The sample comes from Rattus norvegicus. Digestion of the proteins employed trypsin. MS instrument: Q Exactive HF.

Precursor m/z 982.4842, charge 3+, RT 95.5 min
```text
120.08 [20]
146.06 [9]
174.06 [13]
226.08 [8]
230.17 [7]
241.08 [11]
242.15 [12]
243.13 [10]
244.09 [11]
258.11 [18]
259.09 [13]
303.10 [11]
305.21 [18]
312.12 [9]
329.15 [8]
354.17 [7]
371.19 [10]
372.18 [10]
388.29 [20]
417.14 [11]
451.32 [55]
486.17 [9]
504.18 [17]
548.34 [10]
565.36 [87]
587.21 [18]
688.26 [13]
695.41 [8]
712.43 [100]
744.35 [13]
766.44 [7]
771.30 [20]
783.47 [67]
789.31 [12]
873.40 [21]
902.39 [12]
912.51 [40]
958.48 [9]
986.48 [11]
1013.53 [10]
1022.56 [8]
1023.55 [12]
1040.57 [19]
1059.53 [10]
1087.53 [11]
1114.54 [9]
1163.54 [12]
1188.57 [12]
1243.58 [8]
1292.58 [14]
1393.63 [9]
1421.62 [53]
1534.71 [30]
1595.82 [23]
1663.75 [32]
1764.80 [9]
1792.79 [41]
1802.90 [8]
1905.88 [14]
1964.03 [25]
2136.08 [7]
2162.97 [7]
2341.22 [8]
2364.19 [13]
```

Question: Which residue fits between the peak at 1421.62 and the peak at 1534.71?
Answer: They sit 113.09 apart, and that matches leucine or isoleucine (L/I) (residue mass 113.08).

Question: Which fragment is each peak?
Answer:
Imm-F 120.08
a1 146.06
b1 174.06
int EN-18 226.08
int EE-18 241.08
int LQ 242.15
int EL 243.13
int EN 244.09
int QE 258.11
int EE 259.09
b2 303.10
intact tag 305.21
int QEA 329.15
int EEL-18 354.17
int ELQ 371.19
int EEL 372.18
b3 417.14
y1 451.32
b4-18 486.17
b4 504.18
y2-17 548.34
y2 565.36
b5-18 587.21
b6-18 688.26
y3-17 695.41
y3 712.43
y4-17 766.44
y4 783.47
b7-18 789.31
b8-18 902.39
y5 912.51
y14(2+) 1013.53
y6-18 1022.56
y6-17 1023.55
y6 1040.57
b10 1163.54
b11 1292.58
a12 1393.63
b12 1421.62
b13 1534.71
b14 1663.75
a15 1764.80
b15 1792.79
b16 1905.88
b18 2162.97
y17 2341.22

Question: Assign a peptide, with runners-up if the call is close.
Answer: (ac)-MENSTTTISREELEELQEAFNK(tmtpro) (99%)